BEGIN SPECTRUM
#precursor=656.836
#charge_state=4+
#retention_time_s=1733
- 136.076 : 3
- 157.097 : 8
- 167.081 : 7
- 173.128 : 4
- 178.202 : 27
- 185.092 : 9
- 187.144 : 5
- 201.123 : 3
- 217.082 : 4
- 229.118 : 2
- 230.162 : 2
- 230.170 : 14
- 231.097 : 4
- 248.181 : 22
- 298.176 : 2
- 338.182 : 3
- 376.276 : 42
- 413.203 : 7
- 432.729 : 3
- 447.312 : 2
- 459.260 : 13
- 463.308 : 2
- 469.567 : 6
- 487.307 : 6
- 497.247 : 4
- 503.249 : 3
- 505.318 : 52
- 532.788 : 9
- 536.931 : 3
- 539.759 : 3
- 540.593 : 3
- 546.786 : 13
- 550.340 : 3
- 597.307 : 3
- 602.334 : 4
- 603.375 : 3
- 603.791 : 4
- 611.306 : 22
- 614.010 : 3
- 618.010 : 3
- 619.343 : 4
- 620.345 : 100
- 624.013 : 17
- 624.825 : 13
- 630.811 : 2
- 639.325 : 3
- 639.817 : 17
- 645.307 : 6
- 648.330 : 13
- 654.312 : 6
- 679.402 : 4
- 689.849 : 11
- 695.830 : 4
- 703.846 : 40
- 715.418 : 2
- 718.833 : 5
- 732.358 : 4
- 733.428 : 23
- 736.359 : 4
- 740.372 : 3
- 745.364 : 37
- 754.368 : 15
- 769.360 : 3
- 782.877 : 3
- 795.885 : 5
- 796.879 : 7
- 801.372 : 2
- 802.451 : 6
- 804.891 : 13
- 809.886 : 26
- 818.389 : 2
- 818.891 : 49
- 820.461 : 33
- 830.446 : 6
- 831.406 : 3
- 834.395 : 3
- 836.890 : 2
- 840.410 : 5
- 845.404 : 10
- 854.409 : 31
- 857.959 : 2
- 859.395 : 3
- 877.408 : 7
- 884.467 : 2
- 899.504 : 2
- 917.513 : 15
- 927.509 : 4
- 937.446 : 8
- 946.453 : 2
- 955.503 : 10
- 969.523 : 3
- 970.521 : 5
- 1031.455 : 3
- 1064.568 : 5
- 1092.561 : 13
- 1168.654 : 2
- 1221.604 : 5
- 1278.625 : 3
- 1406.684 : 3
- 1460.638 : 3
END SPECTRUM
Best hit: (tmt)-VTHETSAHEGQTEAPSIDEK(tmt) (prob. 0.99)
Mods: a TMT 6/10/11-plex tag on the N-terminus and a TMT 6/10/11-plex tag on K20
Monoisotopic mass: 2623.3131 Da
Share of listed intensity explained: 70%
Bonds covered: 15 of 19
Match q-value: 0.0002
Stretches of unproven order: V1-T2, H3-S6
Peak identities:
157.097	int PS-CO
167.081	int PS-H2O
173.128	int SI-CO
185.092	int PS
201.123	int SI
229.118	int ID
230.170	tag ion
231.097	int ET
298.176	int PSI
376.276	y1+
413.203	int PSID
459.260	y6++
469.567	b11+++
487.307	y2-H2O+
503.249	b12+++
505.318	y2+
546.786	b8++
602.334	y3-H2O+
611.306	b9++
620.345	y3+
630.811	b10-H2O++
639.817	b10++
703.846	b11++
715.418	y4-H2O+
732.358	y18+++
733.428	y4+
745.364	b12-H2O++
754.368	b12++
802.451	y5-H2O+
809.886	b13-H2O++
818.891	b13++
820.461	y5+
845.404	b14-H2O++
854.409	b14++
884.467	b6+
899.504	y6-H2O+
917.513	y6+
927.509	a7+
937.446	b16-H2O++
946.453	b16++
955.503	b7+
1064.568	a8+
1092.561	b8+
1221.604	b9+
1278.625	b10+
1406.684	b11+

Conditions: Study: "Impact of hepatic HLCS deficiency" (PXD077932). Sample source (organism): Mus musculus. Sample details: run type: fraction series; material: liver; genotype: Hlcs floxed; time: 24 h fasted; tmt mix: eGFP-injected control and iCre-injected Hlcs liver knockout; fraction: 24. The protease here was trypsin. Acquisition details: instrument Orbitrap Fusion Lumos, fragmentation HCD.